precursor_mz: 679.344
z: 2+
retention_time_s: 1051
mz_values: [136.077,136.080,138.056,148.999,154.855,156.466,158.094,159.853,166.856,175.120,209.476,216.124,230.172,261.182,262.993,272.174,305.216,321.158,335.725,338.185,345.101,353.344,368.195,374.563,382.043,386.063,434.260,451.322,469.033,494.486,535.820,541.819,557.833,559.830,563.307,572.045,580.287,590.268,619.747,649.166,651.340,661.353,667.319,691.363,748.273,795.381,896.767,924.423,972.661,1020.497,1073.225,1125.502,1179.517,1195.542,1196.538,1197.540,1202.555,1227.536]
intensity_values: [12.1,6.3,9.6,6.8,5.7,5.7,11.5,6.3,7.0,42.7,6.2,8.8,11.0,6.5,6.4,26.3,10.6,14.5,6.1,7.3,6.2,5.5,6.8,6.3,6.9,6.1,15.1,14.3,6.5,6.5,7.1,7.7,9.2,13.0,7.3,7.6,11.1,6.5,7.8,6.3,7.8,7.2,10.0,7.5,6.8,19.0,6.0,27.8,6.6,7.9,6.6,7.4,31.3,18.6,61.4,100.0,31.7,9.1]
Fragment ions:
175.120	y1
338.185	y2
580.287	y5
667.319	y6
795.381	y7
924.423	y8
434.260	b1
563.307	b2
691.363	b3
1020.497	b7
158.094	y1-17
321.158	y2-17
136.077	imm(Y)
305.216	cleaved tag
Ranking:
#1 [+304.2071]-EEQSAGNYR | 99%
Mods: a TMTpro tag on the N-terminus
Theoretical neutral mass: 1356.6594 Da
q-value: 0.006
Source protein: WD repeat-containing protein 19 (Wdr19, Q3UGF1)
Protein positions: 1115-1123
Measured neutral mass: 1356.673 Da
Order taken from the database: A5-N7

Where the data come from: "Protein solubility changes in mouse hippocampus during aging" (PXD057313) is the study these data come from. The sample originates from Mus musculus. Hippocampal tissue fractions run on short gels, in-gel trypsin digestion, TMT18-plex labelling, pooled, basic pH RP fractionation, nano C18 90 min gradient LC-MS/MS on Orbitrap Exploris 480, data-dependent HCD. The sample: run type: fraction series; material: hippocampus; fraction: 13. Protein cleavage by trypsin. Tandem mass spectra were obtained on Orbitrap Exploris 480 by means of HCD fragmentation.